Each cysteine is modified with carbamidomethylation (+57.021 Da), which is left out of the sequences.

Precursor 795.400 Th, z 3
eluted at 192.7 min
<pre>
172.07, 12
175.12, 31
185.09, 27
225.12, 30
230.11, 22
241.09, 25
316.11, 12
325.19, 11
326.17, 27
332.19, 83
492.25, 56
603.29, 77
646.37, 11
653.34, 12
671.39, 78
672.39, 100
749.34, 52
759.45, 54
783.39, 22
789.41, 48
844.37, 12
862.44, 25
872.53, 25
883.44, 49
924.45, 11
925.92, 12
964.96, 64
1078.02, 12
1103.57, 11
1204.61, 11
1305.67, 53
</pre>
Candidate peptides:
  QTLLYTEMVTTGALLHNDAHR	90%
Molecular formula: C103H166N30O33S
Matched intensity: 36%
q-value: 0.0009
Taxon: Pseudomonas putida
Assignments: {"964.96": "y17(2+)", "1305.67": "y12", "749.34": "y6", "883.44": "y16(2+)", "789.41": "precursor-H2O(3+)", "175.12": "y1", "326.17": "b3-NH3", "230.11": "b2", "653.34": "y12(2+)", "325.19": "b3-H2O", "1103.57": "y10", "1204.61": "y11"}

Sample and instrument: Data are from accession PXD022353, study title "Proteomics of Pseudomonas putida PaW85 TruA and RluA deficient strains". Origin (species): Pseudomonas putida KT2440. Conditions of this sample: strain: PaW85 (KT2440 isogenic); material: whole cells; genotype: truA deletion; medium: M9 glucose + casamino acids; time: mid-log phase. Digestion enzyme: trypsin. Acquisition instrument: LTQ Orbitrap XL.